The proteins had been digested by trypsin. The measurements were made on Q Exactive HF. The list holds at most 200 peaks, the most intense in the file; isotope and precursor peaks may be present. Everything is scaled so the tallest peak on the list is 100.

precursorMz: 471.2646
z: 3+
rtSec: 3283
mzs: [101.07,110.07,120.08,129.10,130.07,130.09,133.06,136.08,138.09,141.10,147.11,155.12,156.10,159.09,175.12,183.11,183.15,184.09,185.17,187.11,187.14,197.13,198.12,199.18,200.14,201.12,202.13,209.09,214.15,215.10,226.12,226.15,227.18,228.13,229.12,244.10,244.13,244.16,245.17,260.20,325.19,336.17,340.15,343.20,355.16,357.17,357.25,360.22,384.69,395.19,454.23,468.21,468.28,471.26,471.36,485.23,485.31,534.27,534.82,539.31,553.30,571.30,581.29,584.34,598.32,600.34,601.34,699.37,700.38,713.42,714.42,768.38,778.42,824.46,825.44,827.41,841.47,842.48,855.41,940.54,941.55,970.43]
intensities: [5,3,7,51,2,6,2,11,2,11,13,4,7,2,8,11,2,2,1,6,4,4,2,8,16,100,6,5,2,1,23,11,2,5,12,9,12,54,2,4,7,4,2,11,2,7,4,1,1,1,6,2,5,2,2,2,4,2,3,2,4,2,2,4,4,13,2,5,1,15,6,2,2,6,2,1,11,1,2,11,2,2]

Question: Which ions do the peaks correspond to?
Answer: 101.07 Q immonium, 129.10 y(1)-H2O, 130.09 y(1)-NH3, 147.11 y(1), 200.14 internal VQ-CO, 201.12 a(2), 202.13 a(2) 13C, 226.15 y(2)-H2O, 228.13 internal VQ, 229.12 b(2), 244.13 internal DK, 244.16 y(2), 245.17 y(2) 13C, 343.20 internal DKV, 357.17 internal QID, 357.25 y(3), 454.23 b(4)-H2O, 468.28 y(4)-NH3, 471.26 internal DKVQ, 485.23 internal QIDQ, 485.31 y(4), 534.82 y(9)²⁺, 553.30 b(5)-H2O, 571.30 b(5), 600.34 y(5), 601.34 y(5) 13C, 699.37 b(6), 700.38 b(6) 13C, 713.42 y(6), 714.42 y(6) 13C, 824.46 y(7)-NH3, 841.47 y(7), 842.48 y(7) 13C, 940.54 y(8), 941.55 y(8) 13C

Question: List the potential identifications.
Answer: DLDKVQIDQLPK
ID confidence: high, 99%

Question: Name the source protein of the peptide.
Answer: DUF885 domain-containing protein (DPMN_139419, A0A9D4G8J4), residues 78 to 89.